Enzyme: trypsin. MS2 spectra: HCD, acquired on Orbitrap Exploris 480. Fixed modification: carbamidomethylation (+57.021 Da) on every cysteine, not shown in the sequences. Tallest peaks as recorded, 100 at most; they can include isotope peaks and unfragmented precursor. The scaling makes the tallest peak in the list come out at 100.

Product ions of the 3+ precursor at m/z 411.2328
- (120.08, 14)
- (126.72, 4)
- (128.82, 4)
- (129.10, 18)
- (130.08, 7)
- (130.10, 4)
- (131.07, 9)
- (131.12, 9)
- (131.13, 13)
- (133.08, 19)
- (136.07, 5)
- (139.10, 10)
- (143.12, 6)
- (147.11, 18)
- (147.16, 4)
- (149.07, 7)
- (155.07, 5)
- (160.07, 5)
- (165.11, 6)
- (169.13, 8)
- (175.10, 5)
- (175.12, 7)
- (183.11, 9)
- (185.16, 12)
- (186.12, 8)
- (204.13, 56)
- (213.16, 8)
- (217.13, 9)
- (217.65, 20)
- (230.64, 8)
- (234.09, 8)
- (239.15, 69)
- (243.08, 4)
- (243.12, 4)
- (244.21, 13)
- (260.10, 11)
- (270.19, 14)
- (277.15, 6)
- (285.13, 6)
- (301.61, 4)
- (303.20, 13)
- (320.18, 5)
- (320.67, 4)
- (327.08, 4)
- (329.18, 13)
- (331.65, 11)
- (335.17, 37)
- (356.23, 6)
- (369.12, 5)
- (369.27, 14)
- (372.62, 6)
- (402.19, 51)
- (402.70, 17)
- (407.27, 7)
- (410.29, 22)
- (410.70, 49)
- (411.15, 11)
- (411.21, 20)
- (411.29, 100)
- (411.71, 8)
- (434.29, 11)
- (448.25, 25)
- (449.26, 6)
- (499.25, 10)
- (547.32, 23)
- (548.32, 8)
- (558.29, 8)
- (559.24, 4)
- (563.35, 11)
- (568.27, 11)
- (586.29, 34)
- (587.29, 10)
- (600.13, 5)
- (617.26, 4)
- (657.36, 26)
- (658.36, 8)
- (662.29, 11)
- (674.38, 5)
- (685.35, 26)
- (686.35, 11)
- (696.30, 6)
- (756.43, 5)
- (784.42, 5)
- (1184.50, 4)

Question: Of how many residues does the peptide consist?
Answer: The peptide is 12 residues long.

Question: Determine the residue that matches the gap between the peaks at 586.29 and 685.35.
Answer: The peaks are 99.06 apart, matching valine (V) with residue mass 99.07.

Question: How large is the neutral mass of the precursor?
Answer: The value is 1230.677 Da, the product of (m/z − 1.00728) and 3.

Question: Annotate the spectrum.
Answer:
  147.11 y1 +K
  204.13 y2 +G
  335.17 y3 +M
  448.25 y4 +L
  547.32 y5 +V
  499.25 b5
  586.29 b6 +S
  685.35 b7 +V
  784.42 b8 +V
  129.10 y1-H2O
  130.08 y1-NH3
  186.12 y2-H2O
  568.27 b6-H2O
  285.13 b6-NH3^2
  143.12 a2
  558.29 a6
  657.36 a7
  130.10 y1-H2O 13C
  449.26 y4 13C
  548.32 y5 13C
  587.29 b6 13C
  658.36 a7 13C
  686.35 b7 13C

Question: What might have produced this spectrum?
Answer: GLRGDSVVLMGK
Reliability: 99%